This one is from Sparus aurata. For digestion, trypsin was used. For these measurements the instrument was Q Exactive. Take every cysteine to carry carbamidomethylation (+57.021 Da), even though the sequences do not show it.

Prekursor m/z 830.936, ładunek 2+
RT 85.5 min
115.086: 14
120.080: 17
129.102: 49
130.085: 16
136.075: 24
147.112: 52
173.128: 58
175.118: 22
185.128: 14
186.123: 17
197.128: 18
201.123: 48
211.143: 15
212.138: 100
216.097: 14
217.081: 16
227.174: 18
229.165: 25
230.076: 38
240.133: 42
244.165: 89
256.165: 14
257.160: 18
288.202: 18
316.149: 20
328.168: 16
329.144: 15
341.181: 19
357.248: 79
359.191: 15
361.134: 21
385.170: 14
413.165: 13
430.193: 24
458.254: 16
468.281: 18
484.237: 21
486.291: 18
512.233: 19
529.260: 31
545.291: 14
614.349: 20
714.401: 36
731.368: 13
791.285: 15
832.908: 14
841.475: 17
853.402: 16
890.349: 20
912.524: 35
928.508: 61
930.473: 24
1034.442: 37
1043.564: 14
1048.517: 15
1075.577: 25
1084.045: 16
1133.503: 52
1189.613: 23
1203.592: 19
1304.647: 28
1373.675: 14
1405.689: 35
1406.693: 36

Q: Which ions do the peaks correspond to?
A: 147.112 (y1); 357.248 (y3); 486.291 (y4); 614.349 (y5); 841.475 (y7); 928.508 (y8); 1075.577 (y9); 1189.613 (y10); 1405.689 (y12); 129.102 (y1-H2O); 130.085 (y1-NH3); 468.281 (y4-H2O); 316.149 (internal VTD); 430.193 (internal VTDN); 120.080 (imm(F)); 1406.693 (y12 isotope)

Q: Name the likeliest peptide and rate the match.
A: {"RVTDNFSNLQEPLK": "98%"}

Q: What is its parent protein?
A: Spectrin beta chain (SPTBN2, A0A671YL46), residues 1465 to 1478.

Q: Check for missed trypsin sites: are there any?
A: The peptide has 1, after R1.

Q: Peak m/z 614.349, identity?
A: The peak at m/z 614.349 is y5: the last 5 residues (QEPLK), charge 1+.

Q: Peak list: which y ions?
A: y1, y3, y4, y5, y7, y8, y9, y10 and y12.